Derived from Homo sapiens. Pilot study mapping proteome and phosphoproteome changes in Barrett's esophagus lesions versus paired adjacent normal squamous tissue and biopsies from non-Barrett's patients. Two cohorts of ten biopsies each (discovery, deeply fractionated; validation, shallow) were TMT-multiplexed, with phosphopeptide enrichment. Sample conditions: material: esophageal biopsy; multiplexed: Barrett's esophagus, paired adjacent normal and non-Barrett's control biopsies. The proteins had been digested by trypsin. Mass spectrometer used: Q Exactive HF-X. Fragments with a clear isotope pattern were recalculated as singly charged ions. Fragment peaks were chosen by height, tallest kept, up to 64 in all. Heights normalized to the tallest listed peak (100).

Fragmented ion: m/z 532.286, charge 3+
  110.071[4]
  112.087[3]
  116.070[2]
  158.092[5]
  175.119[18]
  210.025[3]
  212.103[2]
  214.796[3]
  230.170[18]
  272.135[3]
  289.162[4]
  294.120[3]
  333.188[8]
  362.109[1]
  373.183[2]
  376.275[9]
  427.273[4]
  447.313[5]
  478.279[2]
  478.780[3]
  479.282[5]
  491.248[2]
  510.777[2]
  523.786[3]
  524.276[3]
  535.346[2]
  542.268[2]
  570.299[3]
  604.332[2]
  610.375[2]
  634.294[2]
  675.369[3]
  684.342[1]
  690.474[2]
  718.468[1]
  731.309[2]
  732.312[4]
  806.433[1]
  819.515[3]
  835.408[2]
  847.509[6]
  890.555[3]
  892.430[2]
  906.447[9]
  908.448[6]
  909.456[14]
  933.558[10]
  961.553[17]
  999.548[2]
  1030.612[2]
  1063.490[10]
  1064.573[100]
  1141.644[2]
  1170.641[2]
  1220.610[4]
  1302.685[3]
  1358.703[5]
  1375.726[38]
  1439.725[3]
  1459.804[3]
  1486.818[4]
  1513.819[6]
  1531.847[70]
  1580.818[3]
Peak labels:
Imm-R-NH3	112.087
y1-NH3	158.092
y1	175.119
whole tag	230.170
y2-NH3	272.135
y2	289.162
y3-NH3	373.183
y5-CH4SO	570.299
y5	634.294
y6-CH4SO	684.342
a2	690.474
b2	718.468
y6-NH3	731.309
a3	819.515
b3	847.509
a4	933.558
b4	961.553
b6-CH4SO	1141.644
y8-CH4SO	1170.641
Best hit: [TMT6plex]-MK[TMT6plex]ENPM[Oxidation]TNR, fairly high
Theoretical neutral mass: 1593.8373 Da
Matched intensity: 22%
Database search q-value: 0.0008
Observed mass: 1593.836 Da
Stretches of unproven order: M1-K2, P5-T7